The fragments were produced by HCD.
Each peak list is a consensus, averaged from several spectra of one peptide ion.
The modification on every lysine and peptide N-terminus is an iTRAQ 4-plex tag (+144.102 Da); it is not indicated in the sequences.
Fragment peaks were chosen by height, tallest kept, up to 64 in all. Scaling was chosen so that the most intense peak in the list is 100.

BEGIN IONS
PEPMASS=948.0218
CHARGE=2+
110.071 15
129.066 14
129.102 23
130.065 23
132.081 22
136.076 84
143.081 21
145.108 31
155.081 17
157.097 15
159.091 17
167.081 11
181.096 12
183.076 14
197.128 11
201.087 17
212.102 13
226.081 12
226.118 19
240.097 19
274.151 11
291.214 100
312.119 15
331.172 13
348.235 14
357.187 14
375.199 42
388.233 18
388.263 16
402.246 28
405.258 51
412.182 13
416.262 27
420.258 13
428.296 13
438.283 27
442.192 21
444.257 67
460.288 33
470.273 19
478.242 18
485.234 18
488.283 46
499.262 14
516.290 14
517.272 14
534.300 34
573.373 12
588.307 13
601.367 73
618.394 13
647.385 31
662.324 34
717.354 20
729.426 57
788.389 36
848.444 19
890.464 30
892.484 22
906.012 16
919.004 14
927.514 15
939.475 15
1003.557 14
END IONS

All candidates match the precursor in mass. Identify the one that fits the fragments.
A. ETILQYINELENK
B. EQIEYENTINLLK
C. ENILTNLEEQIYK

Answer: A

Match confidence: 99%
Peak assignments: 291.214 (y1); 405.258 (y2); 534.300 (y3); 647.385 (y4); 890.464 (y6); 1003.557 (y7); 274.151 (b1); 375.199 (b2); 488.283 (b3); 601.367 (b4); 729.426 (b5); 892.484 (b6); 388.233 (y2-NH3); 516.290 (y3-H2O); 517.272 (y3-NH3); 357.187 (b2-H2O); 470.273 (b3-H2O); 460.288 (a3); 573.373 (a4); 136.076 (Imm-Y); 145.108 (whole tag)